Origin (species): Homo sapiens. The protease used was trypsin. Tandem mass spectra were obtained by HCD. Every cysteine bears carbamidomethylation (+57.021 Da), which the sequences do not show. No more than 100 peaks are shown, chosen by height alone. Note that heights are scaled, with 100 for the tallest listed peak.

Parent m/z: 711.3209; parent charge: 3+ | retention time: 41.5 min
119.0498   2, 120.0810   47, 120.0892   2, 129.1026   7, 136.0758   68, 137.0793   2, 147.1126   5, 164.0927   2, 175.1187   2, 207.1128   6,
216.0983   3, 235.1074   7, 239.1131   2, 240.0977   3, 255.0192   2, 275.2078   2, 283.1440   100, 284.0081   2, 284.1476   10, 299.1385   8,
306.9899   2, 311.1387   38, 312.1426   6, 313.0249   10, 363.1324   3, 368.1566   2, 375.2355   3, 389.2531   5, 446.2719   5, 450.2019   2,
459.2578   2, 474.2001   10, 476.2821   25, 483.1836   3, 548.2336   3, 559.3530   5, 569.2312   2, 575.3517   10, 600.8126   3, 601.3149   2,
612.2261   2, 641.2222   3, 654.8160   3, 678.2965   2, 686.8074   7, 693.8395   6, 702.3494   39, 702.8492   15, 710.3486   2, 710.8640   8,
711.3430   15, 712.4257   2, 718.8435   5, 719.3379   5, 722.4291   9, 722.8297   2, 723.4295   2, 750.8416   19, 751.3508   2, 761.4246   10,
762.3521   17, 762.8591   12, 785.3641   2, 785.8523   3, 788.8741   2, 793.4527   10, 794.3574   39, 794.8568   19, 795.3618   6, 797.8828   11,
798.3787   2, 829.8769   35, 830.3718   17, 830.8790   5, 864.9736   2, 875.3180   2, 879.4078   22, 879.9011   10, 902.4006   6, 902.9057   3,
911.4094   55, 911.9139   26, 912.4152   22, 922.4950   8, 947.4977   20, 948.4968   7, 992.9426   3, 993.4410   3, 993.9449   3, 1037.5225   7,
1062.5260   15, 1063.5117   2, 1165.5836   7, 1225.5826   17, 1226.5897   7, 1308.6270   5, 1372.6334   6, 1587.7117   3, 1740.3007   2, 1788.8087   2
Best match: FYYASGAM(+15.99)YDGEWVSNKK [99%]
Mods: oxidation on M8; Elemental formula: C98H134N22O30S; Share of listed intensity explained: 74%; Backbone bonds with an ion: 15 of 17; Order not fixed by the main ion series: G6-A7, G11-E12
Fragment matches:
| m/z | ion |
|---|---|
| 120.0810 | imm. F |
| 129.1026 | y_1-H2O |
| 136.0758 | imm. Y |
| 137.0793 | imm. Y 13C |
| 147.1126 | y_1 |
| 207.1128 | internal YA-CO |
| 216.0983 | internal ASG |
| 235.1074 | internal YA |
| 275.2078 | y_2 |
| 283.1440 | a_2 |
| 284.1476 | a_2 13C |
| 311.1387 | b_2 |
| 312.1426 | b_2 13C |
| 363.1324 | internal SGAM(+15.99) |
| 389.2531 | y_3 |
| 459.2578 | y_4-NH3 |
| 474.2001 | b_3 |
| 476.2821 | y_4 |
| 575.3517 | y_5 |
| 654.8160 | y_11-CH4SO^2+ |
| 678.2965 | y_11-NH3^2+ |
| 686.8074 | y_11^2+ |
| 718.8435 | y_13-CH4SO^2+ |
| 750.8416 | y_13^2+ |
| 761.4246 | y_6 |
| 785.8523 | y_14-NH3^2+ |
| 794.3574 | y_14^2+ |
| 794.8568 | y_14^2+ 13C |
| 795.3618 | y_14^2+ 13C2 |
| 797.8828 | y_15-CH4SO^2+ |
| 798.3787 | y_15-CH4SO^2+ 13C |
| 829.8769 | y_15^2+ |
| 830.3718 | y_15^2+ 13C |
| 830.8790 | y_15^2+ 13C2 |
| 879.4078 | y_16-CH4SO^2+ |
| 902.4006 | y_16-H2O^2+ |
| 902.9057 | y_16-H2O^2+ 13C |
| 911.4094 | y_16^2+ |
| 911.9139 | y_16^2+ 13C |
| 912.4152 | y_16^2+ 13C2 |
| 947.4977 | y_8 |
| 948.4968 | y_8 13C |
| 992.9426 | y_17^2+ |
| 993.4410 | y_17^2+ 13C |
| 993.9449 | y_17^2+ 13C2 |
| 1062.5260 | y_9 |
| 1225.5826 | y_10 |
| 1226.5897 | y_10 13C |
| 1308.6270 | y_11-CH4SO |
| 1587.7117 | y_14 |